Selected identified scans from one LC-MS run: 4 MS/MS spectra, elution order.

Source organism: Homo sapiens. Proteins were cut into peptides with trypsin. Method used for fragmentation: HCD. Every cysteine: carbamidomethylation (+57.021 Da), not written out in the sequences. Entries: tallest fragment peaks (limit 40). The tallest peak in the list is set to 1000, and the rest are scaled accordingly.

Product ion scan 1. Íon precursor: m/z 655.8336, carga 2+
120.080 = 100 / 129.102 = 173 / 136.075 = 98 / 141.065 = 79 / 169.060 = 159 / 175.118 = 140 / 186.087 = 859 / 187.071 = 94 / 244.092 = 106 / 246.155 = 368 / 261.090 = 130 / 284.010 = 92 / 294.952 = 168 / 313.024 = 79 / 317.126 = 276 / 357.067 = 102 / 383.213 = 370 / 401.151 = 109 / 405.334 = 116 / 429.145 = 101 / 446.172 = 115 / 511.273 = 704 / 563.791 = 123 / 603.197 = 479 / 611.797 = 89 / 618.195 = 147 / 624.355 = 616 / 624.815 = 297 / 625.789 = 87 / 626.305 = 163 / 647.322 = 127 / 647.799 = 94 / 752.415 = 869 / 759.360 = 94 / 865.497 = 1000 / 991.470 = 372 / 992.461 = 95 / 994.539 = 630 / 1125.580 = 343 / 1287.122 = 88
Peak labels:
  175.118 y1 +R
  246.155 y2 +A
  383.213 y3 +H
  511.273 y4 +Q
  624.355 y5 +L
  752.415 y6 +Q
  865.497 y7 +L
  994.539 y8 +E
  1125.580 y9 +M
  186.087 b2 +AN
  317.126 b3 +M
  446.172 b4 +E
  611.797 y10-17^2
  169.060 b2-17
  429.145 b4-17
  647.322 p-17^2
  261.090 int ME
Leading candidate: ANMELQLQHAR (confidence 0.99)
Monoisotopic mass: 1309.6561 Da

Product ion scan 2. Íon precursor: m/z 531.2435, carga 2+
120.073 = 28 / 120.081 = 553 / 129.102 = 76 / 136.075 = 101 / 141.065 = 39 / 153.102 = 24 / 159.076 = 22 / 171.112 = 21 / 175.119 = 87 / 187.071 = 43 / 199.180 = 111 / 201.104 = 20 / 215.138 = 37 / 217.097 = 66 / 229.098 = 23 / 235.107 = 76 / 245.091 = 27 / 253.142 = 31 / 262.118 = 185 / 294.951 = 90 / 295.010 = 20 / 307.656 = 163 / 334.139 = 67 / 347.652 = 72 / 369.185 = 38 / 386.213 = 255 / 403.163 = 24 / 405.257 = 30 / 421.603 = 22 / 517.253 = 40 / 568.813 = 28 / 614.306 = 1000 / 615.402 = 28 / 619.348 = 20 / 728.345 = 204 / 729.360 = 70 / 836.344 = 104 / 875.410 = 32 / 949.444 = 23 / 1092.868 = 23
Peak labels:
  175.119 y1 +R
  386.213 y3 +PN
  517.253 y4 +M
  614.306 y5 +P
  307.656 y5^2
  728.345 y6 +N
  875.410 y7 +F
  187.071 b2 +AD
  334.139 b3 +F
  369.185 y3-17
  159.076 a2
  201.104 int PM-28
  229.098 int PM
  262.118 int FN
  120.081 imm F
Leading candidate: ADFNPMPNR (confidence 0.99)
Monoisotopic mass: 1060.4760 Da

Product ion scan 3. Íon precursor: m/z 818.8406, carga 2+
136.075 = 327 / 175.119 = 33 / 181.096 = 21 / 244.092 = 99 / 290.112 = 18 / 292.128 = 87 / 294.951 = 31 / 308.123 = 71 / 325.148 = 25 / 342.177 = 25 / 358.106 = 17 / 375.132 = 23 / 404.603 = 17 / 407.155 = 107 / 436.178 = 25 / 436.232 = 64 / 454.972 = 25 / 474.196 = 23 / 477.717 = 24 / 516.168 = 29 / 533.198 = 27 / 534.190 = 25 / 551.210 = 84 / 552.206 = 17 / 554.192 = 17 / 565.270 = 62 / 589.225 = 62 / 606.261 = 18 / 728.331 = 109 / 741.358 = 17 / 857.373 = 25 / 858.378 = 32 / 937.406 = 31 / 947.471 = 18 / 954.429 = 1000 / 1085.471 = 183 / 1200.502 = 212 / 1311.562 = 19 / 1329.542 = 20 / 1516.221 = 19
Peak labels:
  175.119 y1 +R
  436.232 y3 +NF
  565.270 y4 +E
  728.331 y5 +Y
  857.373 y6 +E
  954.429 y7 +P
  477.717 y7^2
  1085.471 y8 +M
  1200.502 y9 +D
  308.123 b3 +SGY
  436.178 b4 +Q
  551.210 b5 +D
  937.406 y7-17
  290.112 b3-18
  533.198 b5-18
  534.190 b5-17
  244.092 int QD
  292.128 int YQ
  375.132 int QDM
  407.155 int YQD
  136.075 imm Y
  858.378 y6 M+1
Leading candidate: SGYQDMPEYENFR via the M+1 peak (confidence 0.90)
Monoisotopic mass: 1634.6671 Da

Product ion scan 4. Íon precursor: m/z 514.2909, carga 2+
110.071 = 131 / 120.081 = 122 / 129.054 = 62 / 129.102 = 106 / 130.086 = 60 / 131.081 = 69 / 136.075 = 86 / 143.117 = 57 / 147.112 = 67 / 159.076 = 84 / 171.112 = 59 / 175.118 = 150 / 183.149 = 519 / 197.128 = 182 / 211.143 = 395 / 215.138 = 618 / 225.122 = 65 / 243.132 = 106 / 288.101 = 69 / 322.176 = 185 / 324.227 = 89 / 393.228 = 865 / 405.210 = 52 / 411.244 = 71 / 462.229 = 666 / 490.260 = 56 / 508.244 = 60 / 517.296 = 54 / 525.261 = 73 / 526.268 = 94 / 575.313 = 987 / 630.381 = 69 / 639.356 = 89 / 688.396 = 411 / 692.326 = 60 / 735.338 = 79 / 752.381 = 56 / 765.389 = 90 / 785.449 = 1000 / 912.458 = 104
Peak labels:
  175.118 y1 +R
  405.210 y3 +TE
  462.229 y4 +G
  575.313 y5 +L
  688.396 y6 +L
  785.449 y7 +P
  393.228 y7^2
  243.132 b2 +EL
  225.122 b2-18
  322.176 b3-18
  215.138 a2
  131.081 int GT-28
  143.117 int LG-28
  159.076 int GT
  171.112 int LG
  183.149 int LP-28
  211.143 int LP
  324.227 int LPL
Leading candidate: ELPLLGTER (confidence 0.99)
Monoisotopic mass: 1026.5710 Da